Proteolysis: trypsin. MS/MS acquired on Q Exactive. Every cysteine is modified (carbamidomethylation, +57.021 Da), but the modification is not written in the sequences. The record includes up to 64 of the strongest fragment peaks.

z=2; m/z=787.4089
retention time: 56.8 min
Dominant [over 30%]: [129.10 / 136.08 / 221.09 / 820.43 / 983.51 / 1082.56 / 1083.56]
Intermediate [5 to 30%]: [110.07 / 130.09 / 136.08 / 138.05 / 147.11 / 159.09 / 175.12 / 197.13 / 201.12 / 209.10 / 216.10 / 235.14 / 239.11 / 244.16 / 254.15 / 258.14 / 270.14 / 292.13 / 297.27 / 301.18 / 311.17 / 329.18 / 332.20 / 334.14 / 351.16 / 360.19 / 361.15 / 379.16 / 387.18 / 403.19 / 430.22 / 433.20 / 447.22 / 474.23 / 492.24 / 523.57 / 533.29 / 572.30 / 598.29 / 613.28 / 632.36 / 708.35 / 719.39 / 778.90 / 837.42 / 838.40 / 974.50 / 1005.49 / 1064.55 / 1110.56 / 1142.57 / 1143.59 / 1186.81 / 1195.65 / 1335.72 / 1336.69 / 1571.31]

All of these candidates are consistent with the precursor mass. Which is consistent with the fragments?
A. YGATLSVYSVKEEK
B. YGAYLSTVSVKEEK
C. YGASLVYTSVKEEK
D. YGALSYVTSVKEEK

The answer is C, YGASLVYTSVKEEK.

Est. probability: 99%
Matched peaks:
147.11: y1
533.29: y4
632.36: y5
719.39: y6
820.43: y7
983.51: y8
1082.56: y9
1195.65: y10
221.09: b2
292.13: b3
379.16: b4
492.24: b5
129.10: y1-H2O
130.09: y1-NH3
258.14: y2-H2O
387.18: y3-H2O
1064.55: y9-H2O
1335.72: y12-H2O
1336.69: y12-NH3
361.15: b4-H2O
474.23: b5-H2O
837.42: b8-H2O
351.16: a4
778.90: parent-NH3²⁺
201.12: int(SL)
216.10: int(GAS)
329.18: int(GASL)
136.08: immonium Y
1083.56: y9 M+1